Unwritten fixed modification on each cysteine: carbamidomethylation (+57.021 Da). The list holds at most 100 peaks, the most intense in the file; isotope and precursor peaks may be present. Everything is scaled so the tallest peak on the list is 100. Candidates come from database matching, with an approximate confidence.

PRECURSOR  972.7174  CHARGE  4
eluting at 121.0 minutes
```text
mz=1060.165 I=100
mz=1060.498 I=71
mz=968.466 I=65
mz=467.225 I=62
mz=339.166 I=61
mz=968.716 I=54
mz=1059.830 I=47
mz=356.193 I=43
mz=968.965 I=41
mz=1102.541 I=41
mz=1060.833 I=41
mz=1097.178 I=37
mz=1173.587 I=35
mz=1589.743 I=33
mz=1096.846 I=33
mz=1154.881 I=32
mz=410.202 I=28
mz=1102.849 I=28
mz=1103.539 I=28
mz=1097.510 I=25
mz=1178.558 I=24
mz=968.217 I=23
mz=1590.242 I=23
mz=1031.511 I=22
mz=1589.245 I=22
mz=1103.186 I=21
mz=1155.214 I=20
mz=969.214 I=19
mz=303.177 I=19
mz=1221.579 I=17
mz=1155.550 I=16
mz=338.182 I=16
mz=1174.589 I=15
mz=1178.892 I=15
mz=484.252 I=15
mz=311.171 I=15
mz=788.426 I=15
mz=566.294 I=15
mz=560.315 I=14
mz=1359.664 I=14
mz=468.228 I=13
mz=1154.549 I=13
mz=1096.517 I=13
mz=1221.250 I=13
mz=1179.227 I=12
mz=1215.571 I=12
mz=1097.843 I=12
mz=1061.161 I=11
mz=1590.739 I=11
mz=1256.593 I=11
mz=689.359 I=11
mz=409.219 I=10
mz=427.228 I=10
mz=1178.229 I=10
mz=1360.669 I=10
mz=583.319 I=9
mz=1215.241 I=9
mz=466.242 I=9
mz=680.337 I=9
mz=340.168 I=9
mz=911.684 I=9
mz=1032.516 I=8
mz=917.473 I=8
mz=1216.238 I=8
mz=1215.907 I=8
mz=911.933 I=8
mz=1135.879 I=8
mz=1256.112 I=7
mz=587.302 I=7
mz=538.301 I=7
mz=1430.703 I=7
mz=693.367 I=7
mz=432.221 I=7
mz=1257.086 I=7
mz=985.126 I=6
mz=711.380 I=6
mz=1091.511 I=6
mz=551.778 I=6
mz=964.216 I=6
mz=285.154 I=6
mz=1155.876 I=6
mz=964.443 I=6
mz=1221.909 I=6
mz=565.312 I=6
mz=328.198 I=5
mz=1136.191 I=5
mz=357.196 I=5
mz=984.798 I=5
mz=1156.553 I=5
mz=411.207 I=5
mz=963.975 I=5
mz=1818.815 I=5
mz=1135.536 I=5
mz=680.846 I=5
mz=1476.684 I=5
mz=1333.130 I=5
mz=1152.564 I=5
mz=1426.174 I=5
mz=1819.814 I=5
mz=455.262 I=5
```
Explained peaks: y2 +QR (303.18), y3 +E (432.22), y4 +K (560.32), y5 +E (689.36), y6 +V (788.43), y7 +E (917.47), y8 +N (1031.51), y9 +A (1102.54), y9(2+) (551.78), y10 +A (1173.59), y10(2+) (587.30), y11 +W (1359.66), y11(2+) (680.34), y12 +A (1430.70), y20(2+) (1152.56), y28(2+) (1589.25), y28(3+) (1059.83), y30(3+) +VQ (1135.54), y31(3+) +G (1154.55), y32(3+) +A (1178.23), b3 +QVQ (356.19), b4 +A (427.23), b5 +G (484.25), b6 +V (583.32), b7 +Q (711.38), b3-18 (338.18), b3-17 (339.17), b4-18 (409.22), b4-17 (410.20), b5-18 (466.24), b5-17 (467.23), b6-18 (565.31), b6-17 (566.29), b7-18 (693.37), b17-17(2+) (911.93), b24-17(2+) (1256.59), a3 (328.20), p-18(4+) (968.22), p-17(4+) (968.47), internal-GVQ (285.15), b3-17 isotope (340.17), b3 isotope (357.20), b4-17 isotope (411.21), b5-17 isotope (468.23), p-17(4+) isotope (968.72), p-17(4+) 2nd isotope (968.97), p-17(4+) 3rd isotope (969.21), y8 isotope (1032.52), y28(3+) isotope (1060.17), y28(3+) 2nd isotope (1060.50), y28(3+) 3rd isotope (1060.83), y9 isotope (1103.54), y30(3+) isotope (1135.88), y31(3+) isotope (1154.88), y31(3+) 2nd isotope (1155.21), y31(3+) 3rd isotope (1155.55), y10 isotope (1174.59), y32(3+) isotope (1178.56), y32(3+) 2nd isotope (1178.89), y32(3+) 3rd isotope (1179.23), b24-17(2+) isotope (1257.09), y11 isotope (1360.67), y28(2+) isotope (1589.74), y28(2+) 2nd isotope (1590.24), y28(2+) 3rd isotope (1590.74)
Possible sequences:
#1 QVQAGVQPETWTSGDRVATSTEEAWAANEVEKEQR (very strong, 99%)
Calculated mass: 3886.8358 Da
Precursor error: +1.2 ppm
Bonds covered: 17 of 34
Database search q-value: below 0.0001
Protein match: Uncharacterized protein (LtaPh_2209500, A0A640KGX4)
Protein positions: 323-357
Observed mass: 3886.840 Da
Residues whose order the peaks leave open: Q1-Q3, P8-D15, R16-E23, Q34-R35

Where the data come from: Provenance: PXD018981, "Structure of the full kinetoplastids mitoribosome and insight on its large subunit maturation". The study covers Leishmania tarentolae and Trypanosoma cruzi cruzi. Proteins were digested with trypsin. The spectra were recorded on Q Exactive.